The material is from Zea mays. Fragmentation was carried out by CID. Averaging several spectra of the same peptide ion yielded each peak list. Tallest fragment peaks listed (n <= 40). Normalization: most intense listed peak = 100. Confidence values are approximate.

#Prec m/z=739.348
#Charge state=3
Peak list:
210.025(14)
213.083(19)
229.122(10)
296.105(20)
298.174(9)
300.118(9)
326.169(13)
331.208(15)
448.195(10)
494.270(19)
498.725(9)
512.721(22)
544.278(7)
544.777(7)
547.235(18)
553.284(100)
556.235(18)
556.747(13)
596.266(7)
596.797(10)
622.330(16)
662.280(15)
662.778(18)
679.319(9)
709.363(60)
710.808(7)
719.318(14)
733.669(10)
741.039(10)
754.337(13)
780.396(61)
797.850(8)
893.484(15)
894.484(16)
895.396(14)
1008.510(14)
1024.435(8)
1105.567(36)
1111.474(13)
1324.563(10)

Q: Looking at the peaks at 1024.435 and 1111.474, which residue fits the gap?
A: The gap equals 87.039 and corresponds to serine (S), which has a residue mass of 87.032.

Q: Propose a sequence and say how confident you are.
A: C[Carbamidomethyl]YKLNTDESPDIASQYGVR, 99%

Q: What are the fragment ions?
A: 553.284 y10++; 709.363 y6+; 1105.567 y10+; 512.721 b8++; 296.105 a2+; 494.270 y4+; 213.083 internal PD; 556.235 b9++; 547.235 b9-H2O++; 662.778 b11++ isotope; 622.330 y5+; 894.484 y8+ isotope; 662.280 b11++; 331.208 y3+; 893.484 y8+; 1008.510 y9+; 895.396 b7+; 754.337 b13++; 326.169 internal PDI; 1111.474 b9+; 733.669 prec-NH3+++; 596.797 y11++; 448.195 b7++; 679.319 b5+; 300.118 internal SPD; 797.850 b14++; 1024.435 b8+; 544.777 y10-NH3++; 544.278 y10-H2O++

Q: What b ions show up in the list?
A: b5, b7, b8, b9, b11, b13 and b14.

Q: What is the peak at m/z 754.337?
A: Peak m/z 754.337 -> b13++: the first 13 residues (CYKLNTDESPDIA), charge 2+.

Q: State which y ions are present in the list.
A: y3, y4, y5, y6, y8, y9, y10 and y11.

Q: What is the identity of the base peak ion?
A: At m/z 553.284 the ion is y10++, which denotes the last 10 residues (PDIASQYGVR), charge 2+.